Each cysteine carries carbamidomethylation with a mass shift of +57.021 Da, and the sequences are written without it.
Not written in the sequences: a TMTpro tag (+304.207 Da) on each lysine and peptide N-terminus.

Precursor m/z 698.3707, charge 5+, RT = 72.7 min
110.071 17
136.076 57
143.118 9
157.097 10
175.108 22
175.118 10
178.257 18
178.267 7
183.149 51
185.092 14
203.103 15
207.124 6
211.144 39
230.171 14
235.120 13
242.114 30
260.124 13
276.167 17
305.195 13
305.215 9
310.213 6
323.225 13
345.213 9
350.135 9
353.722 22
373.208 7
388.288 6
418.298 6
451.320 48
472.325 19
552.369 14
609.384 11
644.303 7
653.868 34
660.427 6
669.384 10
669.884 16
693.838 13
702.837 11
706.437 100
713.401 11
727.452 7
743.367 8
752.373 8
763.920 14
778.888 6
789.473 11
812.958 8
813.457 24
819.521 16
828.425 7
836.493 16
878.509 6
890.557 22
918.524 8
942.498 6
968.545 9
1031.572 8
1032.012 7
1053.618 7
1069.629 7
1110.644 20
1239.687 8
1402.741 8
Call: TTGIVMDSGDGVTHTVPIYEGYALPHAILR, fairly high, 90%
Formula: C150[13C]7H248N38[15N]2O47S; Matched intensity: 35%; Neutral mass: 3486.817 Da
Interpreted peaks:
| m/z | ion |
|---|---|
| 706.437 | y(6) |
| 136.076 | Y immonium |
| 353.722 | y(6)^2 |
| 890.557 | y(8) |
| 1110.644 | y(10) |
| 472.325 | y(4) |
| 110.071 | H immonium |
| 819.521 | y(7) |
| 305.195 | y(5)^2 |
| 609.384 | y(5) |
| 175.118 | y(1) |
| 350.135 | internal YEG |
| 305.215 | intact tag |
| 1239.687 | y(11) |
| 1402.741 | y(12) |
| 1053.618 | y(9) |
| 310.213 | internal VPI |

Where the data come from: The sample derives from Mus musculus. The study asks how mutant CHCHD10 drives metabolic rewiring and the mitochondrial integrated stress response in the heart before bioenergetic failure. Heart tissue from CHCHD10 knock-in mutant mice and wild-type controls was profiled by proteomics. Sample details: material: heart. Proteins were proteolysed with trypsin. Data were collected with HCD fragmentation on Orbitrap Fusion Lumos.